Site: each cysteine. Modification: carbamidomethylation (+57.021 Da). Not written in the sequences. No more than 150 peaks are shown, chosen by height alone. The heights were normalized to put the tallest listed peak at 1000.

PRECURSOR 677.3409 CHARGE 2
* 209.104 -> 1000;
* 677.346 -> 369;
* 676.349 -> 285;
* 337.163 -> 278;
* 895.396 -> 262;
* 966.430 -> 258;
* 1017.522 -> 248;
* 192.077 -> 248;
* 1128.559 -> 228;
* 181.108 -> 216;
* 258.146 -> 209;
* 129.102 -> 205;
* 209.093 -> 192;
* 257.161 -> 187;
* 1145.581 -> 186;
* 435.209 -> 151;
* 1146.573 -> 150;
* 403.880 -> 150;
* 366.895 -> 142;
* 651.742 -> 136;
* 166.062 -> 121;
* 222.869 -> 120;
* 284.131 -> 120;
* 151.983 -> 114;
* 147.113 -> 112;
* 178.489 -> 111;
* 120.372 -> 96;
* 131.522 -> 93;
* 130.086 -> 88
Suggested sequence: AHQSQDLDAIQK - fairly confident
PTMs: none
Molecular formula: C56H92N18O21
Monoisotopic mass: 1352.6684 Da
Mass error: -0.9 ppm
Share of listed intensity explained: 63%
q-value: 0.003
Protein match: Chaperone protein DnaK (dnaK, A5FGL1)
Protein positions: 569-580
Protein's organism: Flavobacterium johnsoniae
Measured neutral mass: 1352.667 Da
Peptide ends: one end was not made by the enzyme
Order not fixed by the main ion series: A1-H2, S4-D8, I10-Q11
Interpreted peaks: 129.102 = y1-H2O, 130.086 = y1-NH3, 147.113 = y1, 181.108 = a2, 209.104 = b2, 257.161 = y2-H2O, 258.146 = y2-NH3, 337.163 = b3, 677.346 = parent^2, 895.396 = b8, 966.430 = b9, 1017.522 = y9, 1128.559 = y10-NH3, 1145.581 = y10

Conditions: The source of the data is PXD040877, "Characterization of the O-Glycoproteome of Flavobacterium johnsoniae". The sample is from Flavobacterium johnsoniae UW101. Sample conditions: strain: UW101; extract: SDS-PAGE gel bands, trypsin digest. Enzyme used for proteolysis: trypsin. Instrument for these spectra: Orbitrap Fusion Lumos.